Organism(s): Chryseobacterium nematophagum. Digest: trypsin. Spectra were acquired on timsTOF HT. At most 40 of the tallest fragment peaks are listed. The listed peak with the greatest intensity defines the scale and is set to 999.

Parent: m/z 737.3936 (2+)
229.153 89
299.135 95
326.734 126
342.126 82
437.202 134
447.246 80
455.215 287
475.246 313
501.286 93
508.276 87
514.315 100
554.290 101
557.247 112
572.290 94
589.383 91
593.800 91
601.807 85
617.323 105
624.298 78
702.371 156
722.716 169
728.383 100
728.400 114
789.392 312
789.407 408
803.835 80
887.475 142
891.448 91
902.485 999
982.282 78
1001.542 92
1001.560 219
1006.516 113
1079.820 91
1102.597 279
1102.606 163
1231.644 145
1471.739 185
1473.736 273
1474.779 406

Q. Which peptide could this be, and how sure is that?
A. EIETVLSNLHYR (confidence 99%)

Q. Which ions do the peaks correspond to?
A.
y3+	475.25
y5+	702.37
y6+	789.41
y7+	902.49
y8+	1001.56
y8++	501.29
y9+	1102.60
y10+	1231.64
b5+	572.29
b4-H2O+	455.22
b5-H2O+	554.29
precursor-H2O++	728.38

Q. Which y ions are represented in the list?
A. y3, y5, y6, y7, y8, y9 and y10.

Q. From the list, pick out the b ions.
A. b5.

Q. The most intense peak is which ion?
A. m/z 902.485 corresponds to y7+, i.e. the last 7 residues (LSNLHYR), charge 1+.